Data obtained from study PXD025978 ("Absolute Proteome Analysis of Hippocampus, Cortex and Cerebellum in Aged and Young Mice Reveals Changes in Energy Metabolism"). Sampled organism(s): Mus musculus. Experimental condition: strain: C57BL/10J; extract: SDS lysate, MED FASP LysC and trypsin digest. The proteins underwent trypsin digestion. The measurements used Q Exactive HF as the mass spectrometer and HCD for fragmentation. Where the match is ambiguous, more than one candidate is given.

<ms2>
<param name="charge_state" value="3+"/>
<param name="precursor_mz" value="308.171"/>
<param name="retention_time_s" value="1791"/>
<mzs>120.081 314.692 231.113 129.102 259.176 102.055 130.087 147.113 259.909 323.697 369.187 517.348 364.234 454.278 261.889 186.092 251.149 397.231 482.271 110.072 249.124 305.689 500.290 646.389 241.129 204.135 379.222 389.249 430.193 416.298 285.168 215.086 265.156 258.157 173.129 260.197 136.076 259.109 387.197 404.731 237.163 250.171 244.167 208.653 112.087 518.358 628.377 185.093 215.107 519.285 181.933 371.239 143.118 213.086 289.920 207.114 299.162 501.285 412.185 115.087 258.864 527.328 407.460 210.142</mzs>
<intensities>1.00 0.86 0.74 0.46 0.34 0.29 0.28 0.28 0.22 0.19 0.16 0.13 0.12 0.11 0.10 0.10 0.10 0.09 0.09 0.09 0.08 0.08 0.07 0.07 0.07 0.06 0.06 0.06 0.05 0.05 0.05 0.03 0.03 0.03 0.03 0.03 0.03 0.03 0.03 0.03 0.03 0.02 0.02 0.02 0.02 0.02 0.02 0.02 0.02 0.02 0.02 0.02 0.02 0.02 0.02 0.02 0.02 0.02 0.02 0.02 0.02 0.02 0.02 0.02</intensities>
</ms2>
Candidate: EFETRLK
Probability: 0.99
Elemental formula: C41H67N11O13
Matched intensity: 63%
Cleavages seen: 6 of 6
Organism: Mus musculus
Neutral mass: 921.491 Da
Residues the ladder does not order: none
Fragment matches:
* 120.081 = F immonium
* 314.692 = y5-H2O^2+
* 129.102 = y1-H2O
* 259.176 = y4^2+
* 102.055 = a1
* 130.087 = y1-NH3
* 147.113 = y1
* 323.697 = y5^2+
* 369.187 = int(ETR-H2O)
* 517.348 = y4
* 397.231 = y6^2+
* 249.124 = a2
* 646.389 = y5
* 416.298 = y3
* 265.156 = y6^3+
* 258.157 = int(TR)
* 260.197 = y2
* 259.109 = b2-H2O
* 387.197 = int(ETR)
* 250.171 = y4-H2O^2+
* 208.653 = y3^2+
* 112.087 = R-NH3 immonium
* 628.377 = y5-H2O
* 371.239 = int(TRL)